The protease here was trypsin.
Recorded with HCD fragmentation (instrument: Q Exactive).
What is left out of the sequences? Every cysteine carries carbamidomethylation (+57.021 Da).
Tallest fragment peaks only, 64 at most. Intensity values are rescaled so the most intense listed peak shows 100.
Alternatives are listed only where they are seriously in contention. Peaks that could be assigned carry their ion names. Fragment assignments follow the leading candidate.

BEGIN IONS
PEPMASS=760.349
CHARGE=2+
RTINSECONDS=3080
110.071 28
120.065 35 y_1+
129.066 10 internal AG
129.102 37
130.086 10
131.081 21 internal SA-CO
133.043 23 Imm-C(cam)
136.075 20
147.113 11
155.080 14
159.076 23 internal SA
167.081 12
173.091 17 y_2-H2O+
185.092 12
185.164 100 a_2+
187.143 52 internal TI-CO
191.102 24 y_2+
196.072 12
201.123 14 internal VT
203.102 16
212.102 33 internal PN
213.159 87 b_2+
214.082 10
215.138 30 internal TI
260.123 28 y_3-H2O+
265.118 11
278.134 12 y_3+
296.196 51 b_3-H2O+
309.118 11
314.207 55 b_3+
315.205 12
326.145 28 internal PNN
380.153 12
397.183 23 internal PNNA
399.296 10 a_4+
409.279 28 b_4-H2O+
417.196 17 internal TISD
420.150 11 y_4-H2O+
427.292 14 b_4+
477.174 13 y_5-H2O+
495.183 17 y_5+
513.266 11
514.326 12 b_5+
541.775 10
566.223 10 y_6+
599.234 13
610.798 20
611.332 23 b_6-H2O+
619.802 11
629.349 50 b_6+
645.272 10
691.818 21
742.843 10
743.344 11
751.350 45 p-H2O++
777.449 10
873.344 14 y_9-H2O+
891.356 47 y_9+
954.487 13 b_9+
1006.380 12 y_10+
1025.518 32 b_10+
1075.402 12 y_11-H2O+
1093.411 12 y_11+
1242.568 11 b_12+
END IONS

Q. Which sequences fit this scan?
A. IVTISDPNNAGCSAT
Probability: 90%

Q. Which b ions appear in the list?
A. b2, b3, b4, b5, b6, b9, b10 and b12.